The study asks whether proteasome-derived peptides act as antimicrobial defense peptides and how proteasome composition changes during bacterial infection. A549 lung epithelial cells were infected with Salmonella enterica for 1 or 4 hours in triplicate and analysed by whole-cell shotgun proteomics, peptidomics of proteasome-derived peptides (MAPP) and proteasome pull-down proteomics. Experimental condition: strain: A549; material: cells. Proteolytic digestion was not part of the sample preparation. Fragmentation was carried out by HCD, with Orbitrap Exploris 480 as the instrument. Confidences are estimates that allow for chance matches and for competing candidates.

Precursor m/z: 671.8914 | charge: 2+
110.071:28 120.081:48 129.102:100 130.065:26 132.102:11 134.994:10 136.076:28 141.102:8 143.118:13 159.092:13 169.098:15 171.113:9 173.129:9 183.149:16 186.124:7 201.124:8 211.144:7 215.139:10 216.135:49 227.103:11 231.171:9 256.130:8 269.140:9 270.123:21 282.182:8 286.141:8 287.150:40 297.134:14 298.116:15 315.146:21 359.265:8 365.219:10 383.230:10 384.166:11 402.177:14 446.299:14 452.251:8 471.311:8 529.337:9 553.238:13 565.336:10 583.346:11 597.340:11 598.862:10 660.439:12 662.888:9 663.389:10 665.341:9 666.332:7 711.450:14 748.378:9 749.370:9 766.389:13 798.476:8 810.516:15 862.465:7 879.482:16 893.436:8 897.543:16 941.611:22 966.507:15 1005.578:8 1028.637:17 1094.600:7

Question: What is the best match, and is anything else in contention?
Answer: QWSPALTISKVL (near certain, 99%)

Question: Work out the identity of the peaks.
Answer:
ion	m/z
y1	132.102
y2	231.171
y3	359.265
y4	446.299
y6	660.439
y9	941.611
y9^2+	471.311
y10	1028.637
b2	315.146
b3	402.177
y11-18^2+	598.862
b2-18	297.134
b2-17	298.116
b3-18	384.166
b5-17	553.238
b6-18	665.341
b6-17	666.332
b7-18	766.389
b8-18	879.482
b9-18	966.507
b10-18	1094.600
b11-18^2+	597.340
a2	287.150
precursor-18^2+	662.888
SPA internal	256.130
PAL internal	282.182
PALT internal	383.230
PALTIS internal	583.346
Imm-W	159.092
precursor-18^2+ iso1	663.389

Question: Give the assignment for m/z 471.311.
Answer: The ion y9^2+ accounts for m/z 471.311: the last 9 residues (PALTISKVL), charge 2+.